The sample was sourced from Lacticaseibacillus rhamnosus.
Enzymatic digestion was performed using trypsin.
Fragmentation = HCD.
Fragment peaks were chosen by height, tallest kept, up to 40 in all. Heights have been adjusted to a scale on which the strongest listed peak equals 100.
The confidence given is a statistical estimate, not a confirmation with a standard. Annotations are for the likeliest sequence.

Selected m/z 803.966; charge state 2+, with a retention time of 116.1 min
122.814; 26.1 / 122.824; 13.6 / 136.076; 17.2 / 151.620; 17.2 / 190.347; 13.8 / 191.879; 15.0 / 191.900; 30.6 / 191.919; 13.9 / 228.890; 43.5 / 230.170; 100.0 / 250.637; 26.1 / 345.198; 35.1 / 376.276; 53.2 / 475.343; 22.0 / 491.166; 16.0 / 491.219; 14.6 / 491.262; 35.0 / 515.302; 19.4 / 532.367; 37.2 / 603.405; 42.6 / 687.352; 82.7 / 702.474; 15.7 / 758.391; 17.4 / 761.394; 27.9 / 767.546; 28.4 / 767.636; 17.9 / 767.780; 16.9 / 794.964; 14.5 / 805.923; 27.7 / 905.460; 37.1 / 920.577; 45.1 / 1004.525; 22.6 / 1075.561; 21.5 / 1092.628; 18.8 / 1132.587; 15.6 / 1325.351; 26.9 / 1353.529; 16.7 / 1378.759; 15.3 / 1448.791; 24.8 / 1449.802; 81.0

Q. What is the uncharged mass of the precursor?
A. From (m/z − 1.00728) × 2 we get 1605.917 Da.

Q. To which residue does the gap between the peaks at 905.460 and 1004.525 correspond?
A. Difference 99.065, in line with valine (V) (residue mass 99.068).

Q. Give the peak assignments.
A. 230.170: whole tag | 687.352: b_5 | 376.276: y_1 | 920.577: y_7 | 603.405: y_4 | 532.367: y_3 | 905.460: b_7 | 345.198: b_1 | 1004.525: b_8 | 475.343: y_2 | 1075.561: b_9 | 515.302: b_3 | 1092.628: y_9 | 758.391: b_6 | 702.474: y_5 | 1132.587: b_10 | 794.964: p-18(2+)

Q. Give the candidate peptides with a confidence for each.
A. [+229.1629]-N[+0.9840]GLGDAFVAGVK[+229.1629] [secure]

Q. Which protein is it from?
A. RNA-binding protein (CYJ91_00795, A0AAP8J2T1), residues 26 to 37; number of other genes with the same peptide: 2.

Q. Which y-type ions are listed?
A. y1, y2, y3, y4, y5, y7 and y9.

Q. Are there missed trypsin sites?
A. Zero missed sites.

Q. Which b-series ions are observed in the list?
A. b1, b3, b5, b6, b7, b8, b9 and b10.